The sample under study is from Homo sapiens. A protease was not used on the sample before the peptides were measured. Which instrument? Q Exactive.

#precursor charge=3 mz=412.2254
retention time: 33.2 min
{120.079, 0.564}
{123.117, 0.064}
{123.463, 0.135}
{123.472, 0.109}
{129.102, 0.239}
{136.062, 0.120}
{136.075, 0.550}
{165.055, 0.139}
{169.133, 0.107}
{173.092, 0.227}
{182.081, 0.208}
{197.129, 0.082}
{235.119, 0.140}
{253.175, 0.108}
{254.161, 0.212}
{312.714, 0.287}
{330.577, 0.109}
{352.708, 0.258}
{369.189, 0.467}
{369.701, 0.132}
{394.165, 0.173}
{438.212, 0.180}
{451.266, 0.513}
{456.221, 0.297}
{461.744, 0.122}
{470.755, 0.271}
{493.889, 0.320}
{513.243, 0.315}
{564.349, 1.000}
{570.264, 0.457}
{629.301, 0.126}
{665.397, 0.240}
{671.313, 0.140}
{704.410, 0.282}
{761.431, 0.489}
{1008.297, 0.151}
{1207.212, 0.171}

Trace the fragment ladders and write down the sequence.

The uncharged mass of the precursor at m/z 412.2254 (3+) is 1233.654 Da.

y ladder, starting at 19.018 for water plus a proton, read from the C-terminus:
y1 182.081: +163.063 = Y
y3 451.266: +269.185 = a gap (could be L/I + R, in either order)
y4 564.349: +113.083 = L/I
y5 665.397: +101.048 = T
MH+ - last y ion: 569.26 = a stretch of undetermined residues

b series, read from the N-terminus, starting from a proton (1.007):
b2 254.161: +253.154 = a gap (could be P + R, in either order)
b3 369.189: +115.028 = D
b4 456.221: +87.032 = S
b5 513.243: +57.022 = G
b6 570.264: +57.021 = G
b7 671.313: +101.049 = T

Together the steps give <253.154>DSGGTL<269.185>Y, with each open stretch written as its mass. Mass does not tell L from I, so L stands for either.

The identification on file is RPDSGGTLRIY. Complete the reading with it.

- RP: calculated 253.154, observed 253.154
- RI: calculated 269.185, observed 269.185
Calculated mass 1233.647 Da; observed 1233.654 Da.

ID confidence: 99%
What each peak is: 136.08 immonium Y | 182.08 y1 | 254.16 b2 | 352.71 y6-H2O++ | 369.19 b3 | 438.21 b4-H2O | 451.27 y3 | 456.22 b4 | 461.74 b9-H2O++ | 470.76 b9++ | 513.24 b5 | 564.35 y4 | 570.26 b6 | 665.40 y5 | 671.31 b7 | 704.41 y6-H2O | 761.43 y7-H2O